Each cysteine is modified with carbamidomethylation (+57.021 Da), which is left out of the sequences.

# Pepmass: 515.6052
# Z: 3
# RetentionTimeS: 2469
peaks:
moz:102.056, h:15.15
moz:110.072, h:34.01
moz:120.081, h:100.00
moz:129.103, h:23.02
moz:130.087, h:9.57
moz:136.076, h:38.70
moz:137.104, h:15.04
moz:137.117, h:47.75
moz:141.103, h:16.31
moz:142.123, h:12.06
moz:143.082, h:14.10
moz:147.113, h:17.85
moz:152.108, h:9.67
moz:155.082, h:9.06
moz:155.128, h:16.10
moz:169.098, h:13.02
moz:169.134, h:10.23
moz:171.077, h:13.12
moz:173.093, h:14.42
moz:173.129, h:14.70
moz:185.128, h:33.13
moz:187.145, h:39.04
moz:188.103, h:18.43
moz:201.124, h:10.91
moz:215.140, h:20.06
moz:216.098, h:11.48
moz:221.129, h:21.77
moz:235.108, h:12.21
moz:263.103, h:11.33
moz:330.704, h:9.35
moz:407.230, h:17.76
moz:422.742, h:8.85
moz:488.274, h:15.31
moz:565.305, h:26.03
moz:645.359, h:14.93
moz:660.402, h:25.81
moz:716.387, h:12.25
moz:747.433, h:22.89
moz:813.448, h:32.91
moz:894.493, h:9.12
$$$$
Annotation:
* 155.128 = y1
* 660.402 = y6
* 330.704 = y6²⁺
* 747.433 = y7
* 894.493 = y8
* 215.140 = b2
* 137.117 = y1-H2O
* 187.145 = a2
* 120.081 = imm F
Proposed peptide: LTFDSSFSPNTGK[+8.0142]K[+8.0142]
Reliability: favoured, 75%

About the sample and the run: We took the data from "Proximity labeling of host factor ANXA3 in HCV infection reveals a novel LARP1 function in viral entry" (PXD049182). The sample: organism: Homo sapiens; hepatitis C virus; strain: Huh7.5; material: cell lysate streptavidin pull-down; extract: biotinylated proteins, streptavidin enrichment, in-gel trypsin digest. The digest was prepared with trypsin. How were the spectra acquired? On Q Exactive, using HCD.